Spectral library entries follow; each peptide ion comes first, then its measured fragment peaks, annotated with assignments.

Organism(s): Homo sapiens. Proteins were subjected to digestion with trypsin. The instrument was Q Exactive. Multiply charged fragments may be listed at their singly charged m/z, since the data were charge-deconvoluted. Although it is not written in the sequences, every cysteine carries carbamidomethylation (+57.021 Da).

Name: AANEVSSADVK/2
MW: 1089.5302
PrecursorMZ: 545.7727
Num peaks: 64
83.0609 36
84.0448 211 imm(E-H2O)
84.0812 699 imm(K-NH3)
85.0109 33
86.0969 78
87.0556 167 imm(N)
88.0396 55 imm(D)
89.0712 58
92.0168 52
101.0712 399
102.0553 62 imm(E)
106.0499 50
110.0714 999
115.0866 427 a2
120.0807 136
129.1022 730 y1-H2O
130.0863 152 y1-NH3
133.0427 62
136.0757 79
143.0814 284 b2
147.1126 196 y1
171.0759 34
171.1125 59
175.1189 43
178.0647 36
181.0961 67
186.0874 20
199.1069 69
200.1036 36
216.0975 36
225.0975 59
226.0817 35
226.1180 82
239.1504 84
240.1343 96
244.0924 101
244.1290 42
246.1810 90 y2
253.0927 52
257.1234 43 b3
261.1549 105
318.0440 41
343.1626 33 internal NEV
361.2084 21 y3
380.2166 69
386.1650 45 b4
400.2302 141
408.2234 44
440.2162 21
460.2126 21
461.2048 44
496.1787 44
509.2718 53
515.5646 20
519.2723 21 y5
528.2569 40
551.2485 26
606.3138 251 y6
606.3235 148
633.2333 46
705.3779 89 y7
834.4100 20 y8
1089.5778 213
1238.5419 32
Confidence in the match: 99%

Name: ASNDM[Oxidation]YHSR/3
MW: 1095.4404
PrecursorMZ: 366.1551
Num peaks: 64
83.0607 545
84.0447 63
84.0811 149
86.0603 221
86.0967 387
87.0555 394 imm(N)
88.0396 398 imm(D)
110.0713 558 imm(H)
112.0867 137 imm(R-NH3)
113.0712 513
115.0500 185
115.0864 63
129.1018 189
131.0814 999 a2
136.0754 184 imm(Y)
138.0548 74
141.0656 63 b2-H2O
156.0765 753
157.0601 241
159.0762 519 b2
167.0451 82
168.0652 86
171.0765 70
175.1189 450 y1
184.0714 80 internal SN-H2O
185.0553 205
186.0758 70
200.1094 125 y3(2+)
202.0818 345 internal SN
204.0863 353
230.0761 201 internal ND
244.1591 294
262.1505 864 y2
263.0678 65 internal DM[Oxidation]
300.0826 152
307.1443 65
313.1150 57
317.1081 147 internal SND
355.1576 160 y5(2+)
363.1534 73
380.6706 244
381.2015 58 y3-H2O
385.6616 78
395.1503 82
399.2087 875 y3
417.6593 74
437.6923 161
443.1765 220
452.6650 68 b8-H2O(2+)
461.1796 166 y7-NH3(2+)
463.6896 75
475.1749 77
504.6961 66 y8-NH3(2+)
562.2711 956 y4
645.3090 526 y5-CH4SO
709.3099 72 y5
760.3359 224 y6-CH4SO
824.3206 60
824.3369 332 y6
857.3519 362
938.3728 262 y7
944.3840 324
961.4083 253 y8-CH4SO
1025.4141 142 y8
Confidence in the match: 99%

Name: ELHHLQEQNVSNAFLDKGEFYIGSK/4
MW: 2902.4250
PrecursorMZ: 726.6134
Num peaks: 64
199.1445 41
202.0813 113 internal SN
215.1387 128 a2
219.1130 32 internal AF
226.1178 32
234.1446 45 y2
240.0975 31 internal QE-H2O
241.0805 40
244.1652 91
258.1074 32 internal QE
273.1178 169 internal SNA
291.1651 271 y3
315.1779 122
370.6949 112 b6-H2O(2+)
379.7002 95 b6(2+)
380.1909 77 b3
388.2079 31 internal LHH
404.2503 128 y4
444.2231 96 b7(2+)
481.7814 114
499.2433 227 b4-H2O
508.2503 119 b8(2+)
517.2540 99 b4
547.7522 46
565.2667 176 b9(2+)
567.3113 39 y5
572.7892 46
584.2443 48
602.3350 33
608.7880 30
612.3226 77 b5-H2O
629.3364 39
630.3354 107 b5
640.7936 30
645.3680 41
649.3205 32 b11-H2O(2+)
702.3629 121 y12(2+)
714.3845 45 y6
738.3785 47
740.3848 95 b6-H2O
758.3928 125 b6
794.9051 53 y14(2+)
843.4338 37 y7
853.9301 90
869.4255 149 b7-H2O
882.4352 49 y8-H2O
886.4868 53
900.4441 440 y8
944.9794 37 y17(2+)
945.4692 39
1000.4813 31 y18-NH3(2+)
1028.5579 50
1039.5280 31
1111.5204 138 b9-H2O
1111.5413 43
1143.5657 236 y10
1256.6459 44 y11
1393.7418 30
1394.7170 231
1396.7340 41
1403.7181 38 y12
1675.8273 615 y15
1773.9011 295
1977.9565 999
Confidence in the match: 99%